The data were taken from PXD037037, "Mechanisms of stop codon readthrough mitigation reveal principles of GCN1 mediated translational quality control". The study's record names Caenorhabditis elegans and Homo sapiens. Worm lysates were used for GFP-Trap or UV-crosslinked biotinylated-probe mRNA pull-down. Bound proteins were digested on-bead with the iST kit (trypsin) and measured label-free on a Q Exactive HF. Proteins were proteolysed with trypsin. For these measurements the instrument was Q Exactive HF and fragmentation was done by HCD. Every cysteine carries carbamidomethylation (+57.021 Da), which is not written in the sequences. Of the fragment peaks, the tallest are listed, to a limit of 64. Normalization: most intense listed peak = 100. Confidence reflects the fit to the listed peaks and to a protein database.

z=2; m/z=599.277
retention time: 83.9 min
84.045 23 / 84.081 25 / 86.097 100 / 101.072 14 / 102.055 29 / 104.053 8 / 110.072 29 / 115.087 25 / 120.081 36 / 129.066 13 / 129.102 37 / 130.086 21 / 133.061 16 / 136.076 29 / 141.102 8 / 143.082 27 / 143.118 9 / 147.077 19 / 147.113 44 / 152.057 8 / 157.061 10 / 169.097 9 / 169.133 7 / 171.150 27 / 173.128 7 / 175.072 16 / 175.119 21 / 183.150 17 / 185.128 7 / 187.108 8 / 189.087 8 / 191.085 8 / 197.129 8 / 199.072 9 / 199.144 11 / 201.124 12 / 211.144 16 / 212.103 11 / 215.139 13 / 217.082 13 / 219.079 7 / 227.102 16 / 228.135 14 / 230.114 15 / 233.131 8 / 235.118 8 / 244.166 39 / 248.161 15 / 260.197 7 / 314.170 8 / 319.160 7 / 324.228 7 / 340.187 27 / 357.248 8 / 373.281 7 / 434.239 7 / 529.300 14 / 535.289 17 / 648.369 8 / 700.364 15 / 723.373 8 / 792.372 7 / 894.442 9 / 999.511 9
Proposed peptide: SSEDMITWTK, probability 99%
Modifications: none
Formula: C51H80N12O19S
Calculated monoisotopic mass: 1196.5383 Da
Matched intensity: 37%
Cleavages seen: 7 of 9
Protein match: U3 small nucleolar ribonucleoprotein protein imp3 (C48B6.2, O01513)
Position in protein: 152-161
Observed mass: 1196.539 Da
Marked peaks: 147.113 -> y1 | 248.161 -> y2 | 434.239 -> y3 | 535.289 -> y4 | 648.369 -> y5 | 894.442 -> y7 | 175.072 -> b2 | 129.102 -> y1-H2O | 130.086 -> y1-NH3 | 157.061 -> b2-H2O | 147.077 -> a2 | 84.045 -> immonium E-H2O | 84.081 -> immonium K-NH3 | 86.097 -> immonium L/I | 102.055 -> immonium E | 104.053 -> immonium M